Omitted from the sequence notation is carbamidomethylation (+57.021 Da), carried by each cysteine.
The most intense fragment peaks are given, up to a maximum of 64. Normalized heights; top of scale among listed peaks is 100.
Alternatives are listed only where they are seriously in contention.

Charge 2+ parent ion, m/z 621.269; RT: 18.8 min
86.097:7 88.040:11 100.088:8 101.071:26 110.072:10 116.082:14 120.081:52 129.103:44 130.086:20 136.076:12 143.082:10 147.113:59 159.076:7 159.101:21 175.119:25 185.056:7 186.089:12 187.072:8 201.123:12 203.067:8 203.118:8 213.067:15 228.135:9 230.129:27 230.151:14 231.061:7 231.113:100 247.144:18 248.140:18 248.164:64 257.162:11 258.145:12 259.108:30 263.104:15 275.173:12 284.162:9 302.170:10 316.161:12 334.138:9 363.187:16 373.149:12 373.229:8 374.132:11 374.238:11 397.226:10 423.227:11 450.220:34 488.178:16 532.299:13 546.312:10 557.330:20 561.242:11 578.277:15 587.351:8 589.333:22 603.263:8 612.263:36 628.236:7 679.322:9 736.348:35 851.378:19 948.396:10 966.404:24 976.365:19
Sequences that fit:
#1 QFDDGTQSDTK (0.99)
Monoisotopic mass: 1240.5208 Da
Matched intensity: 55%
From protein: Kinesin light chain (klc-2, P46822)
Species: Caenorhabditis elegans
Measured neutral mass: 1240.523 Da
Order taken from the database: Q1-F2
Annotation: 147.113 y_1 | 248.164 y_2 | 363.187 y_3 | 450.220 y_4 | 578.277 y_5 | 679.322 y_6 | 736.348 y_7 | 851.378 y_8 | 966.404 y_9 | 129.103 y_1-18 | 130.086 y_1-17 | 230.151 y_2-18 | 948.396 y_9-18 | 259.108 b_2-17 | 373.149 b_3-18 | 374.132 b_3-17 | 488.178 b_4-18 | 976.365 b_9-18 | 101.071 a_1 | 248.140 a_2 | 612.263 parent-18^2 | 159.076 int. GT | 185.056 int. SD-18 | 203.067 int. SD | 231.061 int. DD | 263.104 int. FD | 88.040 immonium D | 120.081 immonium F

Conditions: Organisms in this study: Caenorhabditis elegans and Homo sapiens. Proteolytic enzyme: trypsin. Acquired on Q Exactive HF with HCD.